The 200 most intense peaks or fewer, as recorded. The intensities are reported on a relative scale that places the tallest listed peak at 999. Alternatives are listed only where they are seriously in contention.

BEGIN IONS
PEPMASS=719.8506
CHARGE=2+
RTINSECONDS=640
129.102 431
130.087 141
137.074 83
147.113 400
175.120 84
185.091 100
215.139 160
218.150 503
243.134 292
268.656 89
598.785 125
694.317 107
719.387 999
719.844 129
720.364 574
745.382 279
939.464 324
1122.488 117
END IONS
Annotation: 147.113: y1 +K; 218.150: y2 +A; 745.382: y8; 939.464: y10 +GH; 598.785: y13^2+ +AN(+0.98)A; 243.134: b2 +IE; 694.317: b7; 1122.488: b12; 129.102: y1-H2O; 130.087: y1-NH3; 215.139: a2
Shortlist: {"IEAN(+0.98)AGHGGADQVAK": "medium, 80%"}
Measured neutral mass: 1437.687 Da

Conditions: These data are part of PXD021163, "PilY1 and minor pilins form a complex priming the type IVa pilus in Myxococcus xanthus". Origin (species): Myxococcus xanthus DK 1622. Experimental condition: strain: DK1622 derivative. Digested with trypsin. Run on Q Exactive.